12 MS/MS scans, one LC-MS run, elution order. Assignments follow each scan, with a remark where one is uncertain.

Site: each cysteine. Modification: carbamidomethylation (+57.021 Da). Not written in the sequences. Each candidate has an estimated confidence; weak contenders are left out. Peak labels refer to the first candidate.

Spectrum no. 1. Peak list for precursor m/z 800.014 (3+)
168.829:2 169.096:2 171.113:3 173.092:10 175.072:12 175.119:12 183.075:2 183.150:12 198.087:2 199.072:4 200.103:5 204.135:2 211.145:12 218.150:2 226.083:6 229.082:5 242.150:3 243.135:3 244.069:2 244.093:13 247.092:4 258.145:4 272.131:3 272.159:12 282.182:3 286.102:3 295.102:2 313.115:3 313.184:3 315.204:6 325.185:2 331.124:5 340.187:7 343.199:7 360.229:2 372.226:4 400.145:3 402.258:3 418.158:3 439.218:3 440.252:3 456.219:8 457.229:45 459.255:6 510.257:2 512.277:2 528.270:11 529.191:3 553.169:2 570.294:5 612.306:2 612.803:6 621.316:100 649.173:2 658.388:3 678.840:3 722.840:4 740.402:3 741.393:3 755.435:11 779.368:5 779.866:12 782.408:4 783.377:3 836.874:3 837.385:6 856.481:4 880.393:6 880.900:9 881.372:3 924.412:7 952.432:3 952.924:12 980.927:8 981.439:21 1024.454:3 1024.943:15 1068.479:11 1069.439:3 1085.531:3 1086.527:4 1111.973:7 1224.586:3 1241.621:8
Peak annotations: 175.072 -> b2; 175.119 -> y1; 243.135 -> int EI; 244.093 -> b3-18; 331.124 -> b4-18; 402.258 -> y3; 418.158 -> b5-18; 612.306 -> y11-18^2; 612.803 -> y11-17^2; 621.316 -> y11^2; 678.840 -> y12^2; 755.435 -> y6-18; 779.866 -> y14^2; 837.385 -> y15^2; 880.900 -> y16^2; 924.412 -> y17^2; 952.924 -> y18^2; 981.439 -> y19^2; 1024.943 -> y20^2; 1068.479 -> y21^2; 1111.973 -> y22^2; 1224.586 -> y11-17; 1241.621 -> y11
Candidates, best first:
* SSSSSGGSSDN(deam)SDPGNAEEIEARR via the M+1 peak, 80%
* SSSSSGGSSDNSDPGNAEEIEARR via the M+2 peak, 10%
A deamidated peptide is hard to tell from a heavier isotope of the unmodified one.

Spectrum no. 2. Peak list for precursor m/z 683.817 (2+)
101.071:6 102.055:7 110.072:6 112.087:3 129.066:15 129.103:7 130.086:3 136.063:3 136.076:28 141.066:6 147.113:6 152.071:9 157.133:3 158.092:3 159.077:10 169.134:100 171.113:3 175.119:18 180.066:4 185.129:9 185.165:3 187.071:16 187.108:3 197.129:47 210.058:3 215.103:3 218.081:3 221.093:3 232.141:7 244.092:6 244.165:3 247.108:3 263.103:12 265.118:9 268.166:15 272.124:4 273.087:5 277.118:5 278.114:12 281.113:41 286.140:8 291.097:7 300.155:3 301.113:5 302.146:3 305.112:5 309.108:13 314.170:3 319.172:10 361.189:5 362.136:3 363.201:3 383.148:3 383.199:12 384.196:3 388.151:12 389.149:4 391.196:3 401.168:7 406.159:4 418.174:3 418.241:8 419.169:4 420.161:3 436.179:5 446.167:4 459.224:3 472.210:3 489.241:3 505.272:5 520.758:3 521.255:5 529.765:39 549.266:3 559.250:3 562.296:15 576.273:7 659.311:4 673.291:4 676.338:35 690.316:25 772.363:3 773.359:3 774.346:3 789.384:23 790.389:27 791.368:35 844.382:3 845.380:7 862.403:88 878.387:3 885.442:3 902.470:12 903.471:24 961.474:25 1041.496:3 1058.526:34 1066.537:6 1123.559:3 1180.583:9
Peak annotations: no assignments
Candidates, best first: none found

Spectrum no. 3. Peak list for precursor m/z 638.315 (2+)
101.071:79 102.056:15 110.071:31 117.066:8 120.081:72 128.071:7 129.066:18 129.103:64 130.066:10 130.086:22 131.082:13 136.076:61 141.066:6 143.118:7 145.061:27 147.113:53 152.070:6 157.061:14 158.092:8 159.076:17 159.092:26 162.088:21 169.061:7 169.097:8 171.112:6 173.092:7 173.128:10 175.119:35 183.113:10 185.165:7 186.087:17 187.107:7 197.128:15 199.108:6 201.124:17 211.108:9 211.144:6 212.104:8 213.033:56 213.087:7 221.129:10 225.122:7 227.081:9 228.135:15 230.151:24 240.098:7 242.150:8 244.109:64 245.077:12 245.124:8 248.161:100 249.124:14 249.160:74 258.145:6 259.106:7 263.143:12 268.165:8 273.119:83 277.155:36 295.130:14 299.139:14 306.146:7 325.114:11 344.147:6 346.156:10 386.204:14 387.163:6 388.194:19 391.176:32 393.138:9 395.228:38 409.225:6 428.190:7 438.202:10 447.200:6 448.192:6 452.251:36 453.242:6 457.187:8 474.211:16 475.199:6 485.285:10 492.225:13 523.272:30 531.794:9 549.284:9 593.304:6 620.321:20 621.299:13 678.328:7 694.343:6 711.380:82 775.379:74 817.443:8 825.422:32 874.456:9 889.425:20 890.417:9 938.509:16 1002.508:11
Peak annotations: 101.071 -> imm. Q; 102.056 -> imm. E; 117.066 -> a2; 145.061 -> b2; 158.092 -> y1-17; 175.119 -> y1; 245.124 -> a3; 273.119 -> b3; 386.204 -> b4; 388.194 -> y6^2; 485.285 -> y4-64; 549.284 -> y4; 678.328 -> y5; 711.380 -> y6-64; 775.379 -> y6; 825.422 -> y7-64; 889.425 -> y7; 938.509 -> y8-64; 1002.508 -> y8
Candidates, best first:
* SGQLNPENM(ox)LR via the M+1 peak, 99%

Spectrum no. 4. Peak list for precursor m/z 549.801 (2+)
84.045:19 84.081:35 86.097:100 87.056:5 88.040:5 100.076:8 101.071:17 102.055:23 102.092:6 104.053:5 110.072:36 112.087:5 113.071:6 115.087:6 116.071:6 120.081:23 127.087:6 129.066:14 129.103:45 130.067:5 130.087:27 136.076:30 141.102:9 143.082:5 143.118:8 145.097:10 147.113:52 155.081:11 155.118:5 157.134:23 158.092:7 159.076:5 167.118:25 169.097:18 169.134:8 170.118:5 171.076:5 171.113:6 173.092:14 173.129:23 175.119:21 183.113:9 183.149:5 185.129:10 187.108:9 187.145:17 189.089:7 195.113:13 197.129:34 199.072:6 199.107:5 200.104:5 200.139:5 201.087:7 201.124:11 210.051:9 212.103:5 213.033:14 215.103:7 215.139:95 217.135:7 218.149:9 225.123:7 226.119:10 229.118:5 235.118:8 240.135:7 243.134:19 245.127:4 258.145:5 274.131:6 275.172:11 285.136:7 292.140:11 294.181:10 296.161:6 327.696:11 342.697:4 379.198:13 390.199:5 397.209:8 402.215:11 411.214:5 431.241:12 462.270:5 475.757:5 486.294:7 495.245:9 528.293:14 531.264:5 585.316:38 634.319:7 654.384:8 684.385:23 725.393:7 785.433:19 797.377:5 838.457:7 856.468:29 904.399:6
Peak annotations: 84.045 -> imm. E-18; 84.081 -> imm. K-17; 86.097 -> imm. L/I; 102.055 -> a1; 110.072 -> imm. H; 120.081 -> imm. F; 127.087 -> int GP-28; 129.103 -> y1-18; 130.087 -> y1-17; 145.097 -> int AT-28; 147.113 -> y1; 155.081 -> int GP; 157.134 -> int IA-28; 173.092 -> int AT; 173.129 -> int TV-28; 183.113 -> int TV-18; 185.129 -> int IA; 201.124 -> int TV; 215.139 -> a2; 225.123 -> b2-18; 235.118 -> int PH; 240.135 -> int TVG-18; 243.134 -> b2; 258.145 -> int TVG; 285.136 -> int HF; 292.140 -> int GPH; 294.181 -> y2; 296.161 -> b3-18; 342.697 -> y6^2; 397.209 -> b4-18; 431.241 -> y3; 528.293 -> y4; 585.316 -> y5; 684.385 -> y6; 785.433 -> y7; 838.457 -> y8-18; 856.468 -> y8
Candidates, best first:
* EIATVGPHFK, 99%

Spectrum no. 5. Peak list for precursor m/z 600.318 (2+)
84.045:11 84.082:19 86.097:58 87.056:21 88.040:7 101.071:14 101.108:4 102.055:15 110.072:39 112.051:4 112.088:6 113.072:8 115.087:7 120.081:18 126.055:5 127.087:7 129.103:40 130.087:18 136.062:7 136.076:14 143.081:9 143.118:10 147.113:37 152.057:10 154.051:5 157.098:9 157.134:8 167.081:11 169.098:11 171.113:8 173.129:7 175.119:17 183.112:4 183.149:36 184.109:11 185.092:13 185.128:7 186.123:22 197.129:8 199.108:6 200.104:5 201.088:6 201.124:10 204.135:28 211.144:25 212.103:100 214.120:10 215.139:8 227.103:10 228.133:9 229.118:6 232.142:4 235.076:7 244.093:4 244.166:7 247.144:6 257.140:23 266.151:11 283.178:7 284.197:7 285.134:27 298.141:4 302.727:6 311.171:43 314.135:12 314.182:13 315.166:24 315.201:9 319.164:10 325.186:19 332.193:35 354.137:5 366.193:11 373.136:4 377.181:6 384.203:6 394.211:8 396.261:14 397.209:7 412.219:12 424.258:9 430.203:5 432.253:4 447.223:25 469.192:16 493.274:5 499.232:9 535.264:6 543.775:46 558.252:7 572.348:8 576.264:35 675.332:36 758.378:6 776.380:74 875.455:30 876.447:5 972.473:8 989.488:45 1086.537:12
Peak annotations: 84.045 -> imm. E-18; 84.082 -> imm. K-17; 86.097 -> imm. L/I; 87.056 -> imm. N; 88.040 -> imm. D; 101.071 -> imm. Q; 101.108 -> imm. K; 102.055 -> imm. E; 129.103 -> y1-18; 130.087 -> y1-17; 147.113 -> y1; 173.129 -> int VT-28; 183.112 -> int VT-18; 183.149 -> a2; 184.109 -> int PN-28; 186.123 -> y2-18; 201.124 -> int VT; 204.135 -> y2; 211.144 -> b2; 212.103 -> int PN; 214.120 -> int NV; 229.118 -> int VE; 244.093 -> int DQ; 311.171 -> int PNV; 314.182 -> y3-18; 315.166 -> y3-17; 325.186 -> b3; 332.193 -> y3; 373.136 -> int EDQ; 396.261 -> a4; 412.219 -> int PNVT; 424.258 -> b4; 447.223 -> y4; 535.264 -> y10-17^2; 543.775 -> y10^2; 558.252 -> y5-18; 576.264 -> y5; 675.332 -> y6; 758.378 -> y7-18; 776.380 -> y7; 875.455 -> y8; 972.473 -> y9-17; 989.488 -> y9; 1086.537 -> y10
Candidates, best first:
* LPNVTVEDQGK, 99%

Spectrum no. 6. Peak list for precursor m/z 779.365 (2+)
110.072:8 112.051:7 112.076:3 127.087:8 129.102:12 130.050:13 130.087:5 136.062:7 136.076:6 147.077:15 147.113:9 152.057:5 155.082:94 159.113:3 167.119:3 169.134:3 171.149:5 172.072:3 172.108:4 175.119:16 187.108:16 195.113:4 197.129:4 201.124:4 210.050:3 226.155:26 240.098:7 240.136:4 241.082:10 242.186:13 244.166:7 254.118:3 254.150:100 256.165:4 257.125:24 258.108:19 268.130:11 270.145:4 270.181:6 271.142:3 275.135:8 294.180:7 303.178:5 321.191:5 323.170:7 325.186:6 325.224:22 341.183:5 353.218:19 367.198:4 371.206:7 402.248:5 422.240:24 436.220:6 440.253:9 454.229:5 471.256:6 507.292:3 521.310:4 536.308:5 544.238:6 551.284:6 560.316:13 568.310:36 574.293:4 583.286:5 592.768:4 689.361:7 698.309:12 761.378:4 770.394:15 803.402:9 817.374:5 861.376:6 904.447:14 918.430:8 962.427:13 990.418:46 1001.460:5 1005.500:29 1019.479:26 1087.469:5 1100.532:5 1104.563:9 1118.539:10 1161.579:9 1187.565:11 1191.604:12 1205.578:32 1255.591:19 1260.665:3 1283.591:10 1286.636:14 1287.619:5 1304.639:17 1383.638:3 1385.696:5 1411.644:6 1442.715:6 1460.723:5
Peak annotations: 130.050 -> y1-17; 136.076 -> imm. Y; 147.077 -> y1; 187.108 -> a2; 257.125 -> y2-18; 258.108 -> y2-17; 275.135 -> y2; 294.180 -> int PPV; 325.186 -> int PVQ; 371.206 -> b3; 422.240 -> int PPVQ; 454.229 -> y4-17; 471.256 -> y4; 544.238 -> b9^2; 551.284 -> y5-17; 568.310 -> y5; 583.286 -> b5; 592.768 -> b10^2; 698.309 -> b6; 861.376 -> b7; 962.427 -> a8; 990.418 -> b8; 1087.469 -> b9; 1255.591 -> a11; 1283.591 -> b11; 1411.644 -> b12
Candidates, best first:
* VDRPDDYEPPVQQ, 99%

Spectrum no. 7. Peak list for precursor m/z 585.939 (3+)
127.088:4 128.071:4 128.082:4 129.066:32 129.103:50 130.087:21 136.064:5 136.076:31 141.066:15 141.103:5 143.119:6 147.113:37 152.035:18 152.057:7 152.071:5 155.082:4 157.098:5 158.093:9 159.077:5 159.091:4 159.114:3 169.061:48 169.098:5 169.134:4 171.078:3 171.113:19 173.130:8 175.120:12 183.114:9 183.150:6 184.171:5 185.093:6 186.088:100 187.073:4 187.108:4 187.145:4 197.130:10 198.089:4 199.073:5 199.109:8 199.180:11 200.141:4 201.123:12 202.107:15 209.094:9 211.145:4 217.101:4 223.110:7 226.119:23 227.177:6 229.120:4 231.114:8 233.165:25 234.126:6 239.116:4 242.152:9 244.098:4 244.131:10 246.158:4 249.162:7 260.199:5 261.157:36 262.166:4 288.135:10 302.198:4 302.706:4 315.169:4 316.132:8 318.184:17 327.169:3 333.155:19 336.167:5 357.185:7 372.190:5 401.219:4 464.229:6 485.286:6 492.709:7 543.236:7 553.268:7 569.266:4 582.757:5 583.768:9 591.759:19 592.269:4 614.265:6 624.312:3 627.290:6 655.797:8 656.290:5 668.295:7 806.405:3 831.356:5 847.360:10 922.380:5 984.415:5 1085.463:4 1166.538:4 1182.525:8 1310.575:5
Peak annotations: 129.066 -> int GA; 129.103 -> y1-18; 130.087 -> y1-17; 136.076 -> imm. Y; 141.103 -> int AP-28; 143.119 -> int LG-28; 147.113 -> y1; 158.093 -> a2; 169.061 -> b2-17; 169.098 -> int AP; 171.113 -> int LG; 186.088 -> b2; 199.109 -> int PT; 226.119 -> int GAP; 242.152 -> int LGA; 244.131 -> y2-17; 261.157 -> y2; 316.132 -> b3-17; 318.184 -> int FLG; 327.169 -> int GAPT; 333.155 -> b3; 372.190 -> y3-18; 492.709 -> y7^2; 543.236 -> y8^2; 553.268 -> y4; 582.757 -> y9-18^2; 591.759 -> y9^2; 627.290 -> y10^2; 655.797 -> y11^2; 668.295 -> y5; 831.356 -> y6; 984.415 -> y7; 1085.463 -> y8; 1182.525 -> y9; 1310.575 -> y11
Candidates, best first:
* GQFLGAPTH(ox)YDYENK, 75%

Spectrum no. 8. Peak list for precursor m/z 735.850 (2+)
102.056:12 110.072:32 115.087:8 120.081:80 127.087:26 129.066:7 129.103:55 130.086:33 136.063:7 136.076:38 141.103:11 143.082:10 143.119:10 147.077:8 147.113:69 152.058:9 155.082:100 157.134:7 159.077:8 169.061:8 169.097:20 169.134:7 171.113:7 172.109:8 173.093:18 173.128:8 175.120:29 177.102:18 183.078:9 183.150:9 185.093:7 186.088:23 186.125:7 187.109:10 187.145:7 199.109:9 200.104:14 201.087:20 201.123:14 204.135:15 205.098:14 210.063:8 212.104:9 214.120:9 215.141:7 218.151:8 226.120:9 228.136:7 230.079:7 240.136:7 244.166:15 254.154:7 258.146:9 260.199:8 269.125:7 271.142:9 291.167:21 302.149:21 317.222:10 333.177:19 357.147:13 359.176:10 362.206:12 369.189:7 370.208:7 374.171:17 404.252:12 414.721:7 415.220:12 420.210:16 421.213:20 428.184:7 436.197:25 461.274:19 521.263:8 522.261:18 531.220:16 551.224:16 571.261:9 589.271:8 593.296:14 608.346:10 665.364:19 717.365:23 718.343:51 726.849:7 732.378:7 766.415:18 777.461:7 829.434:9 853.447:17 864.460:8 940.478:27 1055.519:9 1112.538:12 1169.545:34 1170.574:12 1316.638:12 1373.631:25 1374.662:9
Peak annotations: 120.081 -> imm. F; 127.087 -> a2; 129.103 -> y1-18; 130.086 -> y1-17; 147.113 -> y1; 155.082 -> b2; 230.079 -> int GGD; 240.136 -> int SGL-18; 258.146 -> int SGL; 260.199 -> y2; 302.149 -> b3; 317.222 -> y3; 359.176 -> b4; 404.252 -> y4; 461.274 -> y5; 531.220 -> b6; 608.346 -> y6; 665.364 -> y7; 726.849 -> precursor-18^2; 766.415 -> y8; 853.447 -> y9; 940.478 -> y10; 1055.519 -> y11; 1112.538 -> y12; 1169.545 -> y13; 1316.638 -> y14; 1373.631 -> y15
Candidates, best first:
* PGFGGDSSTGFGSGLK, 99%

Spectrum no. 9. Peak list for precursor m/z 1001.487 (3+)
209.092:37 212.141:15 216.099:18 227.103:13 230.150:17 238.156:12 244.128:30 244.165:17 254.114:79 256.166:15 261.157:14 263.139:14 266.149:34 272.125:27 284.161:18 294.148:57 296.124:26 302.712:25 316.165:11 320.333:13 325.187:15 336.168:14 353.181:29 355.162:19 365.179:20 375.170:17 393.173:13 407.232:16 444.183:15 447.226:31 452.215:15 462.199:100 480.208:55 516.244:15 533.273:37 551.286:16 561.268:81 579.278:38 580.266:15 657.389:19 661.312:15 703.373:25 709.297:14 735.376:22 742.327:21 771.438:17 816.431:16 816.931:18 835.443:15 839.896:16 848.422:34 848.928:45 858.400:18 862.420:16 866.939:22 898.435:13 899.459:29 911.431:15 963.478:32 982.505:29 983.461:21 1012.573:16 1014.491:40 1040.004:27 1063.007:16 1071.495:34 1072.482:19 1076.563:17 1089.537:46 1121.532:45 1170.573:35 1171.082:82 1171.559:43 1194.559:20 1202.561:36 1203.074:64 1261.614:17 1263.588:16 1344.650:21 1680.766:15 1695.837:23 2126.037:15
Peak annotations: 209.092 -> b2-18; 227.103 -> b2; 230.150 -> y2-64; 266.149 -> int PSV-18; 284.161 -> int PSV; 294.148 -> y2; 296.124 -> b3-18; 393.173 -> b4-18; 407.232 -> y3; 480.208 -> b5-18; 579.278 -> b6-18; 657.389 -> y7-64; 661.312 -> int PSVYVD; 703.373 -> y7-18; 735.376 -> y13^2; 742.327 -> b7-18; 835.443 -> y8; 839.896 -> y15-17^2; 848.422 -> y15^2; 848.928 -> y15^2 iso1; 963.478 -> y9; 1012.573 -> y10-64; 1063.007 -> y19-17^2; 1071.495 -> y19^2; 1076.563 -> y10; 1170.573 -> y21-64^2; 1171.082 -> y21-64^2 iso1; 1202.561 -> y21^2; 1695.837 -> y15
Candidates, best first:
* EPSPSVYVDTETPEHQQLQNSGGLLM(ox)K via the M+2 peak, 90%

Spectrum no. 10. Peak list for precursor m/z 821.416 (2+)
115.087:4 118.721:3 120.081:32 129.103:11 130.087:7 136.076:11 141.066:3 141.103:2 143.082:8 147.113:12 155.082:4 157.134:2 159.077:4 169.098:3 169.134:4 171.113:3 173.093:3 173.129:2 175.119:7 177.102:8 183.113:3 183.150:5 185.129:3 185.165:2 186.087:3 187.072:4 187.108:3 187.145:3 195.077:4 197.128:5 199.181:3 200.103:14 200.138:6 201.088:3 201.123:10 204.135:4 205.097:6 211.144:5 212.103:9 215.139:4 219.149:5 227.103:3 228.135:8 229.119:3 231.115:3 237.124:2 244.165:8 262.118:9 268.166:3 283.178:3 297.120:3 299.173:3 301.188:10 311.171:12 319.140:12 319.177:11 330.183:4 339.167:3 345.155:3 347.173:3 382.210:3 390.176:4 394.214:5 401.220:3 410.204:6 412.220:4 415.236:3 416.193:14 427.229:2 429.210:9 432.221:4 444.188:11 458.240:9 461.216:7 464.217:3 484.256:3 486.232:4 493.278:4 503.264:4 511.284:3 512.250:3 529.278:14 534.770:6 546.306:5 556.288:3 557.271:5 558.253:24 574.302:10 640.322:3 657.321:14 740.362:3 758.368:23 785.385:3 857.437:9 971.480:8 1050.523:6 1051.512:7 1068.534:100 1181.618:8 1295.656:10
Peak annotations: 115.087 -> a2; 120.081 -> imm. F; 129.103 -> y1-18; 130.087 -> y1-17; 143.082 -> b2; 147.113 -> y1; 173.129 -> int VT-28; 177.102 -> int GF-28; 183.113 -> int VT-18; 183.150 -> int LP-28; 186.087 -> int QG; 187.108 -> y2-17; 200.103 -> b3; 200.138 -> int NL-28; 201.123 -> int VT; 204.135 -> y2; 205.097 -> int GF; 211.144 -> int LP; 212.103 -> int PN; 228.135 -> int NL; 229.119 -> int VE; 262.118 -> int FN; 311.171 -> int PNV; 319.140 -> int GFN; 319.177 -> a4; 347.173 -> b4; 390.176 -> int AGFN; 412.220 -> int PNVT; 429.210 -> y4; 444.188 -> b5-17; 461.216 -> b5; 534.770 -> y10^2; 546.306 -> a6; 556.288 -> b6-18; 557.271 -> b6-17; 558.253 -> y5; 574.302 -> b6; 657.321 -> y6; 740.362 -> y7-18; 758.368 -> y7; 857.437 -> y8; 971.480 -> y9; 1050.523 -> y10-18; 1051.512 -> y10-17; 1068.534 -> y10; 1181.618 -> y11; 1295.656 -> y12
Candidates, best first:
* AAGFNLPNVTVED(-h2o)QGK, 85%

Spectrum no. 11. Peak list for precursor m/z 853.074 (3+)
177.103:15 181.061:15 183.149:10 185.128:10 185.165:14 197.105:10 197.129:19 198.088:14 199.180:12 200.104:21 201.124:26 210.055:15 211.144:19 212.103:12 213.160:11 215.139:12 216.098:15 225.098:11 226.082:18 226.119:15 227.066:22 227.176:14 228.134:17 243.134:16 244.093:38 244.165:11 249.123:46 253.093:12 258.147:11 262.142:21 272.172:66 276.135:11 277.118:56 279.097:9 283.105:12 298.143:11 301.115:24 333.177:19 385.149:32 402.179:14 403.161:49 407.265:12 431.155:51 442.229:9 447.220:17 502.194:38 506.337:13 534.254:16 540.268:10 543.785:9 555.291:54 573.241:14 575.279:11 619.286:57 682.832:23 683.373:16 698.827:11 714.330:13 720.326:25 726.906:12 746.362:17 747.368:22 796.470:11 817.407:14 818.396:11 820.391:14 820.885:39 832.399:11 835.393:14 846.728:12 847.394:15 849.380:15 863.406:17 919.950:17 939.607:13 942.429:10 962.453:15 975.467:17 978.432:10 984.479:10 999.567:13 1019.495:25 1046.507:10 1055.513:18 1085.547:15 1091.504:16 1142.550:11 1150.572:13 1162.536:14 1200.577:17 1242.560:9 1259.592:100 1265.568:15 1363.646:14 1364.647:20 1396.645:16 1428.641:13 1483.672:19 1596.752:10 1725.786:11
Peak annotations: 216.098 -> a2; 226.082 -> b2-18; 227.066 -> b2-17; 244.093 -> b2; 262.142 -> y2; 276.135 -> int GFA; 283.105 -> b3-18; 298.143 -> int PAE; 301.115 -> b3; 333.177 -> y3; 385.149 -> int EWS-18; 403.161 -> int EWS; 431.155 -> b4-17; 442.229 -> int AQIE; 447.220 -> y4; 502.194 -> b5-17; 534.254 -> y5; 540.268 -> int PAEIE; 573.241 -> b6-17; 698.827 -> y12^2; 720.326 -> y6; 846.728 -> precursor-18^3; 849.380 -> y7; 863.406 -> y15^2; 919.950 -> y16^2; 942.429 -> b9-18; 962.453 -> y8; 975.467 -> y17-17^2; 1019.495 -> y18^2; 1046.507 -> b19-18^2; 1055.513 -> b19^2; 1091.504 -> y9; 1142.550 -> b11-18; 1162.536 -> y10; 1242.560 -> y11-17; 1259.592 -> y11; 1396.645 -> y12; 1483.672 -> y13; 1596.752 -> y14; 1725.786 -> y15
Candidates, best first:
* QN(deam)GFAAQIEISHPAEIEWSNADK via the M+1 peak, 90%

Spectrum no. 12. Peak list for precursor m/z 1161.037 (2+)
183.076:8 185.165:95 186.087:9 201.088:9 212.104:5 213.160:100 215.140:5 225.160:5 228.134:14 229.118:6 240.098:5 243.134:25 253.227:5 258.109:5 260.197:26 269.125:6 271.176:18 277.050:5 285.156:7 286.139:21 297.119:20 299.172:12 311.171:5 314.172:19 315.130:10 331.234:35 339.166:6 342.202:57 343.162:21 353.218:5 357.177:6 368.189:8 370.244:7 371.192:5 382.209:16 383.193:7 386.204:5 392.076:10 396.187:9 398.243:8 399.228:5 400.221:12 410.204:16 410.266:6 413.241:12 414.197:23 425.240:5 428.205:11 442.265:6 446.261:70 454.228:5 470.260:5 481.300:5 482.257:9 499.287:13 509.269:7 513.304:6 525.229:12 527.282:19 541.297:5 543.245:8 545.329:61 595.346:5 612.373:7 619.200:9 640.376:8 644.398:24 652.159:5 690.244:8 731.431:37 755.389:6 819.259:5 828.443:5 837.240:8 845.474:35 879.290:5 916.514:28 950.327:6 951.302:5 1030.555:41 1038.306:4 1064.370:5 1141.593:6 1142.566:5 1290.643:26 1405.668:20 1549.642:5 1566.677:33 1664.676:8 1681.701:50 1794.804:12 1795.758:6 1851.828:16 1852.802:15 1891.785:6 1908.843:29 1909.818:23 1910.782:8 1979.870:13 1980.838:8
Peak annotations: no assignments
Candidates, best first: no peptide assigned

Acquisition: The study covers Caenorhabditis elegans and Homo sapiens. The protease used was trypsin. Acquisition details: instrument Q Exactive HF, fragmentation HCD.